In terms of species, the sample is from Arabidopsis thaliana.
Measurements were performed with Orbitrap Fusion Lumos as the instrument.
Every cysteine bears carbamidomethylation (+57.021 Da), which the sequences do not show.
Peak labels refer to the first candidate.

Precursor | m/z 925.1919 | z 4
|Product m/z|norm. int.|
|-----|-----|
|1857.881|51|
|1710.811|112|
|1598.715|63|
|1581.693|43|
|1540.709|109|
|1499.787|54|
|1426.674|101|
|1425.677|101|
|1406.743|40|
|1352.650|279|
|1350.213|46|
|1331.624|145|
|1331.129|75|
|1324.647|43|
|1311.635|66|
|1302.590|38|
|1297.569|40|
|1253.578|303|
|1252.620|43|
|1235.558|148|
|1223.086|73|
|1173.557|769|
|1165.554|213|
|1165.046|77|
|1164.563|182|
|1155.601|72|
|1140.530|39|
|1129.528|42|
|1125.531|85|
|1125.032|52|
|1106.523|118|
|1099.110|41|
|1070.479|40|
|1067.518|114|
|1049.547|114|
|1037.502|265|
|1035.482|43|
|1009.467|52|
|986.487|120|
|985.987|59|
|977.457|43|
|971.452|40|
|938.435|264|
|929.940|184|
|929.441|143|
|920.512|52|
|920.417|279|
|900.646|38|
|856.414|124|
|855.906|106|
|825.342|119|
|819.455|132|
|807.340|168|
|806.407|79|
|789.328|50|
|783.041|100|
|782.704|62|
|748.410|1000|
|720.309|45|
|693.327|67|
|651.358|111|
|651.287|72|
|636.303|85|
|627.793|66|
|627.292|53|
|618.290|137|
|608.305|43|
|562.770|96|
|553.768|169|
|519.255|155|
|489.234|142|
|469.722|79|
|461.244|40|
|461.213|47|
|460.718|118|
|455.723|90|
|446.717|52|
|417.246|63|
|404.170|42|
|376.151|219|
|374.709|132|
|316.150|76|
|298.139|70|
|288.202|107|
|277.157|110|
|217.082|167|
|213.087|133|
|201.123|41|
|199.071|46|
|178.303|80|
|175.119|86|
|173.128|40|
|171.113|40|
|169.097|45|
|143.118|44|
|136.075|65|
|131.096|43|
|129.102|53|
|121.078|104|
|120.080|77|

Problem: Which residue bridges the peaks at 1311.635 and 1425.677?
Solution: Here the gap is 114.042, a match for asparagine (N) with its residue mass of 114.043.

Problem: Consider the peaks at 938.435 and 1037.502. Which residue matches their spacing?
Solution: Taking the difference yields 99.067, in agreement with valine (V), residue mass 99.068.

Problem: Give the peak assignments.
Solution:
120.080: b2-NH3++
136.075: immonium Y
143.118: internal-GL-CO
169.097: internal-AP
171.113: internal-GL
173.128: internal-SI-CO
175.119: y1
199.071: internal-SE-H2O
201.123: internal-SI
213.087: internal-PD
217.082: internal-SE
277.157: b5-H3PO4++
288.202: y2
298.139: internal-EVS-H2O
316.150: internal-EVS
374.709: y6++
376.151: internal-PDY
404.170: b7-H2O++
417.246: y3
460.718: b8-H2O++
461.213: b8-NH3++
469.722: b8++
489.234: internal-PDYL
519.255: b9++
553.768: b10-H2O++
562.770: b10++
618.290: b11-H2O++
627.292: b11++
627.793: b11++ iso1
636.303: internal-PDYLF
651.287: b5
651.358: y5
693.327: internal-PDYLFG
720.309: b6-H2O
748.410: y6
782.704: y20+++
783.041: y20+++ iso1
807.340: b7-H2O
819.455: y7
855.906: y15++
856.414: y15++ iso1
920.417: b8-H2O
929.441: y16++
929.940: y16++ iso1
938.435: b8
985.987: y17++
986.487: y17++ iso1
1037.502: b9
1049.547: y9
1067.518: y18++
1106.523: b10-H2O
1125.032: y19++
1125.531: y19++ iso1
1155.601: b11-H3PO4
1164.563: y10
1165.046: y20-NH3++
1165.554: y10 iso1
1173.557: y20++
1223.086: y21++
1235.558: b11-H2O
1253.578: b11
1311.635: y11
1324.647: a12
1331.129: y23++
1331.624: y23++ iso1
1352.650: b12
1425.677: y12
1426.674: b26-H3PO4++
1540.709: y13
1710.811: y15
1857.881: y16

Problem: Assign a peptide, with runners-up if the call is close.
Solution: VRS(ph)EVSSIVSEVPDYLFGLDNFDETAPPHELR
Estimated confidence: firm, 98%